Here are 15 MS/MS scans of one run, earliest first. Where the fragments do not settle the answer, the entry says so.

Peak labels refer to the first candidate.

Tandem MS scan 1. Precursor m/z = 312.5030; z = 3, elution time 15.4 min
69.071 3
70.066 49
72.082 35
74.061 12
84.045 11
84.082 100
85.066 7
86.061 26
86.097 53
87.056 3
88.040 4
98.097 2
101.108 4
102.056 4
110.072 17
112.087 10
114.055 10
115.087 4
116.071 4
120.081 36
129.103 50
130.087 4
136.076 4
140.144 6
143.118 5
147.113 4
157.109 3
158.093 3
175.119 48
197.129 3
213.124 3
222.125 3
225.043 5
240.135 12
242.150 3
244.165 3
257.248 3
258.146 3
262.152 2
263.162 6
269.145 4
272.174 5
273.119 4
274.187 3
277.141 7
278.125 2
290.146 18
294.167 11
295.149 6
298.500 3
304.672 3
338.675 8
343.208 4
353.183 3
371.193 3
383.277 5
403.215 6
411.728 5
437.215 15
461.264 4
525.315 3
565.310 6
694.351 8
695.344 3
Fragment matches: y1 175.119 | y2 290.146 | y3 437.215 | y4 565.310 | y5 694.351 | y6++ 411.728 | b1 114.055 | b2 242.150 | b3 371.193 | y1-H2O 157.109 | y1-NH3 158.093 | y2-NH3 273.119 | y5-H2O++ 338.675 | y6-NH3++ 403.215 | b3-H2O 353.183 | a1 86.061 | immonium E-H2O 84.045 | immonium K-NH3 84.082 | immonium D 88.040 | immonium K 101.108 | immonium E 102.056 | immonium R-NH3 112.087 | immonium F 120.081
Matches:
1. [Acetyl]-AKEKFDR - 0.99
Chemical formula: C41H66N12O13

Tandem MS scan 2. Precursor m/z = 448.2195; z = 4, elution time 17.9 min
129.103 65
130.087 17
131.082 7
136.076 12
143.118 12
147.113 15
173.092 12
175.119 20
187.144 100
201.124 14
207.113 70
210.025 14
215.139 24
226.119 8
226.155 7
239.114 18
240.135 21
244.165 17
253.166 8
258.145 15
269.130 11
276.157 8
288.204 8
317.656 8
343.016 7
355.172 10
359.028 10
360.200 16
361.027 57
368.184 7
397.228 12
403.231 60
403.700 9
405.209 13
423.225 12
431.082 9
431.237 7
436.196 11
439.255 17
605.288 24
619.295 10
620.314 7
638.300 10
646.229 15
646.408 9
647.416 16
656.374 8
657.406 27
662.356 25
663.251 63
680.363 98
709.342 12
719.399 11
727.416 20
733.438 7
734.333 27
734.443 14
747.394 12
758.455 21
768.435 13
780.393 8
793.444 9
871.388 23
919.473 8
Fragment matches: y3 403.231 | y5 605.288 | y6 734.333 | y7 871.388 | y7++ 436.196 | b2 173.092 | b6 709.342 | b6++ 355.172 | b7++ 403.700 | b8 919.473
Matches:
1. ATHRDQPIHESDLRD - 0.99
Chemical formula: C73H116N26O27

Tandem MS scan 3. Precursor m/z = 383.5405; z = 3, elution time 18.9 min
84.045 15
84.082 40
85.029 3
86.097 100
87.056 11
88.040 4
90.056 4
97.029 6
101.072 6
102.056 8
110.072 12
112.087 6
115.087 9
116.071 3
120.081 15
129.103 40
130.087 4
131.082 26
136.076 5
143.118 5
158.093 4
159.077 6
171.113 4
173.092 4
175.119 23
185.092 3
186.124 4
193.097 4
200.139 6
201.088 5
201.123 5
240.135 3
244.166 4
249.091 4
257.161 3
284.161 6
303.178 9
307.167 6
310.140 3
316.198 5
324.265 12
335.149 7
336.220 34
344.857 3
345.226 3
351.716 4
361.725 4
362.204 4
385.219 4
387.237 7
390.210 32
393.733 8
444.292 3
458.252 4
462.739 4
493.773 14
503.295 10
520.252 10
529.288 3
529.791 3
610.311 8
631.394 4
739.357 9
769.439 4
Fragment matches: y1 175.119 | y3 303.178 | y4 390.210 | y5 503.295 | y6 631.394 | y6++ 316.198 | y7++ 351.716 | y8++ 387.237 | y1-NH3 158.093 | a2 249.091 | immonium E-H2O 84.045 | immonium K-NH3 84.082 | immonium L/I 86.097 | immonium E 102.056 | immonium R-NH3 112.087
Matches:
1. M[Oxidation]EVAAKLSGAR - 0.99
Chemical formula: C47H85N15O16S

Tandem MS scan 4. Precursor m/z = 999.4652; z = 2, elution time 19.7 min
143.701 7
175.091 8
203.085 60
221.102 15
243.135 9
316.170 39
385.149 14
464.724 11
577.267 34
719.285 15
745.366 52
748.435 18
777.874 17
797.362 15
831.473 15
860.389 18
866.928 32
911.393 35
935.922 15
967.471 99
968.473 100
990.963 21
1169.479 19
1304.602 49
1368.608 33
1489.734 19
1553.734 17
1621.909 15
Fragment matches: y7 748.435 | y12 1368.608 | y14 1553.734 | b2 203.085 | b3 316.170 | b7 745.366 | b8 860.389 | y8-CH4SO 831.473 | y14-CH4SO 1489.734 | a2 175.091 | prec-CH4SO++ 967.471 | prec-NH3++ 990.963
Matches:
1. MALEGKDDNEM[Oxidation]GTTSVRK - 0.90
Chemical formula: C79H136N24O32S2

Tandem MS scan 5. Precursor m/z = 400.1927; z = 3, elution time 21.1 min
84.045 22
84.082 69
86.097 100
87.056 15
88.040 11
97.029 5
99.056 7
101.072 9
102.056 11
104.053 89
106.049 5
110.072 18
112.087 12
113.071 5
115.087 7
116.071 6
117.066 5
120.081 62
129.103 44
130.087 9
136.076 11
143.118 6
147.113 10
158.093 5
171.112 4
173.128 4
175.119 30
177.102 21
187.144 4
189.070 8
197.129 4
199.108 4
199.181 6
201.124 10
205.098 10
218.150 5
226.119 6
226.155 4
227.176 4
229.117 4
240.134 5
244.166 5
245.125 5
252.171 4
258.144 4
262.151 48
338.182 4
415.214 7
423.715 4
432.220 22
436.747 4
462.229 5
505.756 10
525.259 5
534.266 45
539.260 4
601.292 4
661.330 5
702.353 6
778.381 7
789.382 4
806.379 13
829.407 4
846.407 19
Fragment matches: y1 175.119 | y2 262.151 | y4 462.229 | y8++ 432.220 | y9++ 505.756 | y10++ 534.266 | b2 189.070 | y1-NH3 158.093 | y2-NH3 245.125 | y6-NH3 702.353 | y7-NH3 789.382 | y8-NH3 846.407 | y10-H2O++ 525.259 | int GF-CO 177.102 | int GF 205.098 | immonium E-H2O 84.045 | immonium E 102.056 | immonium M 104.053 | immonium R-NH3 112.087 | immonium F 120.081
Matches:
1. MGFGSTRAESR - 0.99
Chemical formula: C48H79N17O17S

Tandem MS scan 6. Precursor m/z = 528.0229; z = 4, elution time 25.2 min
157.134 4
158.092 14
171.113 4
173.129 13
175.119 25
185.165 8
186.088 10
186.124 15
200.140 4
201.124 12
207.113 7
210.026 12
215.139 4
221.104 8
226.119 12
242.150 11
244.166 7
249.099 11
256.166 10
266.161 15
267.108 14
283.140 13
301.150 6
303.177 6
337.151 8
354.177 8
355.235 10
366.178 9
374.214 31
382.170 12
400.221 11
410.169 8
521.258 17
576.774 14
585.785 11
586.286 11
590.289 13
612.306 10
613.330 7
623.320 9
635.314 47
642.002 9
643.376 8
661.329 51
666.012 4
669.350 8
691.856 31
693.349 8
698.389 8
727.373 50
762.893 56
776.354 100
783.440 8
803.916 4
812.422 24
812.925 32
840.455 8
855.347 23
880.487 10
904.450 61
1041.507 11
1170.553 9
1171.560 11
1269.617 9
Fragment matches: y1 175.119 | y2 303.177 | y3 374.214 | y5 590.289 | y6 661.329 | y7 776.354 | y8 904.450 | y9 1041.507 | y9++ 521.258 | y10 1170.553 | y10++ 585.785 | y11 1269.617 | y11++ 635.314 | y12++ 691.856 | y14++ 762.893 | y15++ 812.422 | y18+++ 642.002 | b2 186.088 | b8 727.373 | b9 840.455 | b16++ 803.916 | y10-H2O++ 576.774 | a2 158.092 | int VA 171.113 | int GK 186.124 | int VAA 242.150 | int EH-H2O 249.099 | int AAI 256.166 | int HK 266.161 | int EH 267.108 | int DGK 301.150 | int VAAI 355.235 | int VEH 366.178 | int DGKV 400.221 | y10++ 13C 586.286 | y15++ 13C 812.925 | y10 13C 1171.560
Matches:
1. NADGKVAAIVEHKDASEAQR - 0.99
Chemical formula: C87H145N29O32

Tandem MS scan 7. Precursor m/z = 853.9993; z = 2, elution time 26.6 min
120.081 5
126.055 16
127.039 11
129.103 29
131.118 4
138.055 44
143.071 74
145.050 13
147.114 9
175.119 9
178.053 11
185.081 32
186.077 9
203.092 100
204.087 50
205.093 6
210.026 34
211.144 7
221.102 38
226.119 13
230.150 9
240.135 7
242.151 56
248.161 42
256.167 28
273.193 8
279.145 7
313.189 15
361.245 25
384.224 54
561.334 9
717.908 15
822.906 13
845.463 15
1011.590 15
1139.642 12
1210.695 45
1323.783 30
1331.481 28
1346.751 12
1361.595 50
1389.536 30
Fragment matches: y1 147.114 | y2 248.161 | y3 361.245 | y10 1011.590 | y11 1139.642 | y12 1210.695 | y13 1323.783 | b3 256.167 | b4 384.224 | b14 1346.751 | y1-H2O 129.103 | y2-H2O 230.150 | y11-H2O++ 561.334 | y14-NH3++ 717.908 | int ALQ 313.189
Matches:
1. AALQLAQGGHKTAVITK - 0.99
Chemical formula: C75H131N23O22

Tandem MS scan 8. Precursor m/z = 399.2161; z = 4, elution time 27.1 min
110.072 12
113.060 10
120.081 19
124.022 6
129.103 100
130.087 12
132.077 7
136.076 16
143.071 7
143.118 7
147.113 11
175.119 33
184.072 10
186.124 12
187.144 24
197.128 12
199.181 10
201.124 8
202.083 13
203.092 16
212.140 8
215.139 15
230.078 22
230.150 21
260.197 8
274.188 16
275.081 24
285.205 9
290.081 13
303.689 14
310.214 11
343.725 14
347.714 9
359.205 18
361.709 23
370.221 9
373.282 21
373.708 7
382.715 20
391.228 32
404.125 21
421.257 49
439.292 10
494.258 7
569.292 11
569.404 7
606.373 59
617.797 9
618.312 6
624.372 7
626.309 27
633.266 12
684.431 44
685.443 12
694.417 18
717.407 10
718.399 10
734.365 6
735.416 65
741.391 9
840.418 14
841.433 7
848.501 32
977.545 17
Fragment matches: y1 175.119 | y2 274.188 | y3 421.257 | y5 606.373 | y5++ 303.689 | y6 735.416 | y7 848.501 | y8 977.545 | y9++ 569.292 | y10++ 626.309 | y12+++ 494.258 | b2 215.139 | y6-H2O 717.407 | y6-H2O++ 359.205 | y10-NH3++ 617.797 | b2-H2O 197.128 | b7-H2O 841.433 | a2 187.144 | int GK 186.124 | int TK-H2O 212.140 | int TK 230.150 | int NC[Carbamidomethyl] 275.081 | int C[Carbamidomethyl]E 290.081 | int NC[Carbamidomethyl]E 404.125 | immonium F 120.081
Matches:
1. ITKNC[Carbamidomethyl]EIEGKFVR - 0.99
Chemical formula: C69H116N20O21S

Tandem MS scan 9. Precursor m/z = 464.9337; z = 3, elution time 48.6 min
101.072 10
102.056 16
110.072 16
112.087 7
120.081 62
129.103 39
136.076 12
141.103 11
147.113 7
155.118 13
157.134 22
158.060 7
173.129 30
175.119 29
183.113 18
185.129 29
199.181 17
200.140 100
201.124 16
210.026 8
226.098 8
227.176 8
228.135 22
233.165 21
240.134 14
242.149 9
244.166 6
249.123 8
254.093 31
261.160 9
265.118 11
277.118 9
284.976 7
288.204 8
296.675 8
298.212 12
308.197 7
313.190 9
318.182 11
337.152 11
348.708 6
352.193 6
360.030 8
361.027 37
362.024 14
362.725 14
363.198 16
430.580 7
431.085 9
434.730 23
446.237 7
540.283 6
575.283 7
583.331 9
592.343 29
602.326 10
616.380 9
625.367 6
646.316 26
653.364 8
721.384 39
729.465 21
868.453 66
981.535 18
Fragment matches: y1 175.119 | y3 363.198 | y5 592.343 | y5++ 296.675 | y6 721.384 | y7 868.453 | y7++ 434.730 | y8 981.535 | y10++ 583.331 | b2 228.135 | y4-H2O 446.237 | y6-H2O++ 352.193 | a2 200.140 | int IAL 298.212 | immonium E 102.056 | immonium R-NH3 112.087 | immonium F 120.081
Matches:
1. NIALIFEKTSTR - 0.99
Chemical formula: C62H105N17O19

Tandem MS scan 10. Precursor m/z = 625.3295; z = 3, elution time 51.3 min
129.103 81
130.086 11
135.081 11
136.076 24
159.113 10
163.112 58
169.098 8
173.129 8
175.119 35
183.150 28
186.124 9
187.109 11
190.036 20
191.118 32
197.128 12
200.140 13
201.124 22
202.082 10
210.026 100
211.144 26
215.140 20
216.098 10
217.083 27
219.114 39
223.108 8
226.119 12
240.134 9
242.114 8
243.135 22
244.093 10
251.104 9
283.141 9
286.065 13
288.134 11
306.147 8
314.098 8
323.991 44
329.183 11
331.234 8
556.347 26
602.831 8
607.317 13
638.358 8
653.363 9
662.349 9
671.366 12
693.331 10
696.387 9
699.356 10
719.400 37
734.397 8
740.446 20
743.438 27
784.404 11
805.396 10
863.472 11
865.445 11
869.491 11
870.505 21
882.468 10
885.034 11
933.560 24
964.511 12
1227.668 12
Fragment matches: y3 331.234 | y5 556.347 | y6 671.366 | y8 870.505 | y11 1227.668 | y13++ 719.400 | b2 219.114 | b3 306.147 | y1-H2O 129.103 | y1-NH3 130.086 | y6-H2O 653.363 | y12-NH3++ 662.349 | b3-H2O 288.134 | b13-H2O++ 699.356 | a2 191.118
Matches:
1. FASMPIEEVAKDPQALK - 0.99
Chemical formula: C84H136N20O26S

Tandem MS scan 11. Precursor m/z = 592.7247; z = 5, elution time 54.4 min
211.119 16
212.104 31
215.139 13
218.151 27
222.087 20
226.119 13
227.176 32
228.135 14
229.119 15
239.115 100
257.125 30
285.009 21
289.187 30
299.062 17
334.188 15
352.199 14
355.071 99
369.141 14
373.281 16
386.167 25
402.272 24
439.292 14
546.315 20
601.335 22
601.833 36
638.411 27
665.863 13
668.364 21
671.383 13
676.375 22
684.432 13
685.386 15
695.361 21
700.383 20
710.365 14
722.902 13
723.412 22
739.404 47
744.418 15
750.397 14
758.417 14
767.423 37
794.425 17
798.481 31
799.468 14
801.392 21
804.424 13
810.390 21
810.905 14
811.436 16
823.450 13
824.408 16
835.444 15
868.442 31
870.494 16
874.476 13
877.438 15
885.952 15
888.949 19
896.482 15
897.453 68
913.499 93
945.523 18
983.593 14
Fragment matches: y2 218.151 | y3 289.187 | y4 402.272 | y11++ 546.315 | y15++ 722.902 | b3 257.125 | b4 386.167 | b14++ 758.417 | b16++ 835.444 | y12-H2O++ 601.335 | y12-NH3++ 601.833 | y14-NH3++ 665.863 | b3-H2O 239.115 | b4-NH3 369.141 | b13-NH3++ 676.375 | int GGP 212.104 | int PGA 226.119
Matches:
1. ANAEIEKKLNSAVFPGAQGGPLEHVIAAK - 0.90
Chemical formula: C132H215N37O40

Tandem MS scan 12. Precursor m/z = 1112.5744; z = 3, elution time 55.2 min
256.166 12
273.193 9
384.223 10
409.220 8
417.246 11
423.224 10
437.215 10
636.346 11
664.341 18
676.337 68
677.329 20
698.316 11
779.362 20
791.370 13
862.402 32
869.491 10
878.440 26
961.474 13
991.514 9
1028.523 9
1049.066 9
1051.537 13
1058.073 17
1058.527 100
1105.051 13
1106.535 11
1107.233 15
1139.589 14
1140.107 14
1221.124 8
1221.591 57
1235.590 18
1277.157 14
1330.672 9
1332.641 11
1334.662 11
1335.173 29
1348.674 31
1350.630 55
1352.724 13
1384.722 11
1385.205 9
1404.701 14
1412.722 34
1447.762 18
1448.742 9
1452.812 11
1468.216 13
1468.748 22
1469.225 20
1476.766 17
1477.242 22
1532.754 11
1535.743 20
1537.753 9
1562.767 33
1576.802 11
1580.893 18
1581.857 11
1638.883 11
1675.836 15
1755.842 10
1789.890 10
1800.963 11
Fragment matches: y7 676.337 | y8 791.370 | y9 862.402 | y10 961.474 | y11 1058.527 | y12 1221.591 | y13 1350.630 | y15 1535.743 | y17 1755.842 | y24++ 1277.157 | y25++ 1334.662 | y27++ 1412.722 | y28++ 1476.766 | b3 256.166 | b4 384.223 | b14 1452.812 | b15 1580.893 | b17 1800.963 | b20++ 1058.073 | b21++ 1139.589 | b25++ 1330.672 | y13-H2O 1332.641 | y28-NH3++ 1468.216 | b20-H2O++ 1049.066 | y25++ 13C 1335.173
Matches:
1. ALAQQGVDISRIVTQGYGKEYPVADNGSVSGR - 0.90
Chemical formula: C143H231N43O49

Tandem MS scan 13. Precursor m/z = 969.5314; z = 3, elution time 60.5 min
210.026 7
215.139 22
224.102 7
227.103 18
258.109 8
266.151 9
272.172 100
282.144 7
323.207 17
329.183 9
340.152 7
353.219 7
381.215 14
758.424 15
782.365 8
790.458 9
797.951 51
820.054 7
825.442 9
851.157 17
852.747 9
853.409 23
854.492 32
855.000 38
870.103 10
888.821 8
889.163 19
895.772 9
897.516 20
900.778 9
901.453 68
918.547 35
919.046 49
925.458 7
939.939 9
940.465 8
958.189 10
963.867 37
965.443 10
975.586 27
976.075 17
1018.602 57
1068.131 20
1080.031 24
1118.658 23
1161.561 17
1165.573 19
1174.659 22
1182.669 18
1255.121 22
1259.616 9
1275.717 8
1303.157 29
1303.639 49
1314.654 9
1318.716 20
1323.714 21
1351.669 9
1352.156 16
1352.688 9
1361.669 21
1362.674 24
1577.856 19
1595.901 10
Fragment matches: y2 272.172 | y14++ 797.951 | y15++ 854.492 | y16++ 918.547 | y18++ 1018.602 | y19++ 1068.131 | y20++ 1118.658 | y14-NH3 1577.856 | b3-H2O 340.152 | b9-H2O 853.409 | a2 215.139 | prec-NH3+++ 963.867 | int QTV 329.183 | y15++ 13C 855.000 | y16++ 13C 919.046
Matches:
1. EIDGGAQTVSLKLPAIVTTDLRLNEPR - 0.90
Chemical formula: C126H216N36O42

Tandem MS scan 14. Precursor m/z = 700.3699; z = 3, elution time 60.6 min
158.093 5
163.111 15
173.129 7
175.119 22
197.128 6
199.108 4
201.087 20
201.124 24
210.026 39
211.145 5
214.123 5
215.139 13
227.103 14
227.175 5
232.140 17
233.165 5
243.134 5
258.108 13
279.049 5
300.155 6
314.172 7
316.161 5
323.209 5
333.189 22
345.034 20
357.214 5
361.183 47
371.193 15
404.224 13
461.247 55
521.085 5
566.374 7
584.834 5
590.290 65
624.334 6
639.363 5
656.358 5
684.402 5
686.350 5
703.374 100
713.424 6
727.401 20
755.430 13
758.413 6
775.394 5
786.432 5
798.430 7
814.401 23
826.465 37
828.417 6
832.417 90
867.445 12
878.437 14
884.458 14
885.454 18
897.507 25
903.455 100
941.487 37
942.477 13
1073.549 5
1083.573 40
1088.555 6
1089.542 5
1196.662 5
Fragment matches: y1 175.119 | y4 404.224 | y5 461.247 | y6 590.290 | y7 703.374 | y8 832.417 | y9 903.455 | y11 1073.549 | b4 371.193 | b7 727.401 | b8 826.465 | b9 897.507 | b11 1083.573 | b12 1196.662 | y1-NH3 158.093 | y7-NH3 686.350 | y8-H2O 814.401 | int AE 201.087 | int EL-CO 215.139 | int EL 243.134 | int AEG 258.108 | int ALD 300.155 | int LAE 314.172 | int LDK 357.214
Matches:
1. AALDKLDVAEGLAELEGSAAR - 0.98
Chemical formula: C89H151N25O33

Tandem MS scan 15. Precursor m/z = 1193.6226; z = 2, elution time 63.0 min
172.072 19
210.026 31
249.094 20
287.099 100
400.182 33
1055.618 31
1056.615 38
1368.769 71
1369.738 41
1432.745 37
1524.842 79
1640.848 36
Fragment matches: y10 1055.618 | y13 1432.745 | b2 172.072 | b3 287.099 | b4 400.182 | y15-CH4SO 1524.842 | y10 13C 1056.615
Matches:
1. NGDIVALDGVEM[Oxidation]TPATVLATLNR - 0.60
2. none of these - 0.40

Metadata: Proteins were digested with trypsin. Spectra were acquired by HCD fragmentation; the instrument was Q Exactive HF.